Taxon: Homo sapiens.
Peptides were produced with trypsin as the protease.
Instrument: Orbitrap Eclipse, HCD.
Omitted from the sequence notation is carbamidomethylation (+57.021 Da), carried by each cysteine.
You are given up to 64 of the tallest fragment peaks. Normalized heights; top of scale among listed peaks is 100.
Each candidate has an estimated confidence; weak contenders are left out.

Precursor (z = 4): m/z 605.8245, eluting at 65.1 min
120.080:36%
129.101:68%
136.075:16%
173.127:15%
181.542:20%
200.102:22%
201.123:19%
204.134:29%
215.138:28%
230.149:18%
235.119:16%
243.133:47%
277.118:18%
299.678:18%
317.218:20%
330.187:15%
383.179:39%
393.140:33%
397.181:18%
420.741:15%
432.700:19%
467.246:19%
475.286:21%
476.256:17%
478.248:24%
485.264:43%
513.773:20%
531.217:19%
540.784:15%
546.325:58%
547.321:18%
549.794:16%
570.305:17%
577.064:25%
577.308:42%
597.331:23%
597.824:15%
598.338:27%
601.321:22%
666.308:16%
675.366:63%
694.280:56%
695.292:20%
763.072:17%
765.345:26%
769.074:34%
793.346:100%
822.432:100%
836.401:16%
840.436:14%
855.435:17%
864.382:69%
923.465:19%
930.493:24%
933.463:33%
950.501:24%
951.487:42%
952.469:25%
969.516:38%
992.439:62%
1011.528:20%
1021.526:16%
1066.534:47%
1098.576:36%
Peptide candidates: {"HPLHLLEDAVTKPELRPCPTP": "very strong, 99%"}
Elemental formula: C108H174N30O31S
Theoretical neutral mass: 2419.2682 Da
Mass error: +0.3 ppm
Share of listed intensity explained: 29%
Bond coverage: 11 of 20
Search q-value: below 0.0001
Protein match: Agrin (AGRN, O00468)
Protein's organism: Homo sapiens
Order taken from the database: H1-P2, L3-H4, V10-T11, P13-E14, L15-T20
Assigned peaks:
* 235.119 = b2+
* 243.133 = b4++
* 299.678 = b5++
* 330.187 = b3-H2O+
* 420.741 = b7++
* 467.246 = b4-H2O+
* 478.248 = b8++
* 485.264 = b4+
* 513.773 = b9++
* 597.824 = y10++
* 598.338 = b5+
* 601.321 = precursor-H2O++++
* 769.074 = b20+++
* 822.432 = y7-H2O+
* 840.436 = y7+
* 855.435 = y15++
* 951.487 = y8-H2O+
* 952.469 = y8-NH3+
* 1066.534 = y9+
Apparently also in the isolation window: DSGRDYVAQFEASALGK (3+, m/z 605.30): y2+ 204.134, y3+ 317.218, y5+ 475.286, b5+ 531.217, y6+ 546.325, y7+ 675.366, b6+ 694.280, b7+ 793.346, b8+ 864.382, b9+ 992.439, y10+ 1021.526